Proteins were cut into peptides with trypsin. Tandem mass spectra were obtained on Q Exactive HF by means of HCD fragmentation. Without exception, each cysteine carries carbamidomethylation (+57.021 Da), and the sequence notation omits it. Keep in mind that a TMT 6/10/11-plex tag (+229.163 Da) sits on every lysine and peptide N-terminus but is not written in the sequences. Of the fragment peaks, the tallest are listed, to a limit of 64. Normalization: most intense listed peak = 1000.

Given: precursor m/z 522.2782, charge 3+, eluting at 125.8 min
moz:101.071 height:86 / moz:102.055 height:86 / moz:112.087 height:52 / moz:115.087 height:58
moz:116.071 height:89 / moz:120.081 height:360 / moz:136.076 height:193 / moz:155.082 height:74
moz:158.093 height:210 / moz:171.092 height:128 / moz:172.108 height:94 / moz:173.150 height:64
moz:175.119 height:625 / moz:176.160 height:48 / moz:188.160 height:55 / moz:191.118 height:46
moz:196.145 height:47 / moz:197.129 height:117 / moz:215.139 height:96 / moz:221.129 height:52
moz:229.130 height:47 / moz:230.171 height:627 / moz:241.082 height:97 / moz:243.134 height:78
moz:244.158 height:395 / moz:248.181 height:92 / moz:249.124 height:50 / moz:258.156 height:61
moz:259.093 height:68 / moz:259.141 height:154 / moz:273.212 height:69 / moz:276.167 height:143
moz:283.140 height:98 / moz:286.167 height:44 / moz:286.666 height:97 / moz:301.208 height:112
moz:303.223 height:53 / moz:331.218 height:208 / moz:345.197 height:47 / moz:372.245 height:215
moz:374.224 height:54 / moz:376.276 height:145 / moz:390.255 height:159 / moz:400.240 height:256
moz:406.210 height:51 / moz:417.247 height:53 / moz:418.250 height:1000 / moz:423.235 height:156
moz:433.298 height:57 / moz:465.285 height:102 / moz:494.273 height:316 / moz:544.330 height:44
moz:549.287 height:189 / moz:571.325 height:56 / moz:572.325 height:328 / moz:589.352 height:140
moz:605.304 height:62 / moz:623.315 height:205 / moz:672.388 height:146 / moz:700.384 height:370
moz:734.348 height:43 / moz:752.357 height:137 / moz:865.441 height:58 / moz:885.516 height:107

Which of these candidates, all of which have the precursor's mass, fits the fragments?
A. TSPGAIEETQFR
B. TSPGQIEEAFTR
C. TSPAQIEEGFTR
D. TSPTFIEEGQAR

Answer: B
Match counts for b and y ions: 4 for A, 11 for B, 5 for C and 3 for D.

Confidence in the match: near certain
Fragment annotation: 175.119 y1+; 276.167 y2+; 423.235 y3+; 494.273 y4+; 623.315 y5+; 752.357 y6+; 865.441 y7+; 331.218 b1+; 418.250 b2+; 572.325 b4+; 700.384 b5+; 158.093 y1-NH3+; 258.156 y2-H2O+; 259.141 y2-NH3+; 406.210 y3-NH3+; 605.304 y5-H2O+; 734.348 y6-H2O+; 400.240 b2-H2O+; 303.223 a1+; 390.255 a2+; 544.330 a4+; 672.388 a5+; 155.082 internal-PG; 215.139 internal-IE-CO; 221.129 internal-FT-CO; 241.082 internal-EE-H2O; 243.134 internal-IE; 249.124 internal-FT; 259.093 internal-EE; 283.140 internal-PGQ; 101.071 immonium Q; 102.055 immonium E; 112.087 immonium R-NH3; 120.081 immonium F; 230.171 intact tag